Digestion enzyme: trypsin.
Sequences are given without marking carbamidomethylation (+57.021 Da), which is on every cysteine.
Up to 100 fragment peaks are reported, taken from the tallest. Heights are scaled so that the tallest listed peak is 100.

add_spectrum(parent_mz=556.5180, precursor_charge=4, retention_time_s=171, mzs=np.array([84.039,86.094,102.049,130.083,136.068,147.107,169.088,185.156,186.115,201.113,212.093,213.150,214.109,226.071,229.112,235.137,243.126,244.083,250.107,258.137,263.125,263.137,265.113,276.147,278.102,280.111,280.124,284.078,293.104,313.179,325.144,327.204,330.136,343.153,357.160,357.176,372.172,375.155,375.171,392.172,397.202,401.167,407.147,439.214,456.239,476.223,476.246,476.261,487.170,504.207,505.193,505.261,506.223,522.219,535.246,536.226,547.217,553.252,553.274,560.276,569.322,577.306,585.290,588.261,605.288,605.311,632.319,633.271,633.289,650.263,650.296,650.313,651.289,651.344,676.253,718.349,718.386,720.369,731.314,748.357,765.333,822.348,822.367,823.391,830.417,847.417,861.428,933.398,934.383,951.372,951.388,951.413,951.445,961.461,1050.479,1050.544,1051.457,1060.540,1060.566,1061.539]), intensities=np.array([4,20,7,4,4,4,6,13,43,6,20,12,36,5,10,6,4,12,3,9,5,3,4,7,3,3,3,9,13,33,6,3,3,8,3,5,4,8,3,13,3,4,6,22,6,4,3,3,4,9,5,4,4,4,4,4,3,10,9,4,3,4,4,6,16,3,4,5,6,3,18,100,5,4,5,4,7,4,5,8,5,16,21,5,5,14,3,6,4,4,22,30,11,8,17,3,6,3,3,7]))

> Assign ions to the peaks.
439.214 -> y3 +YEK, 553.252 -> y4 +N, 650.313 -> y5 +P, 765.333 -> y6 +D, 822.367 -> y7 +G, 951.413 -> y8 +E, 1050.479 -> y9 +V, 476.246 -> b4, 605.288 -> b5 +E, 718.386 -> b6 +I, 847.417 -> b7 +E, 961.461 -> b8 +N, 1060.540 -> b9 +V, 535.246 -> y4-H2O, 536.226 -> y4-NH3, 633.289 -> y5-NH3, 933.398 -> y8-H2O, 934.383 -> y8-NH3, 588.261 -> b5-NH3, 327.204 -> internal NVL, 357.176 -> internal IEN, 401.167 -> internal VEGD, 504.207 -> internal PNYE, 505.261 -> internal VYEI, 86.094 -> L/I immonium

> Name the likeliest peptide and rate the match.
NVVYEIENVLVEGDPNYEK (secure, 99%)

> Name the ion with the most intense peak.
Peak at m/z 650.313, assigned y5: the last 5 residues (PNYEK), charge 1+.

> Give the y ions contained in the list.
y3, y4, y5, y6, y7, y8 and y9.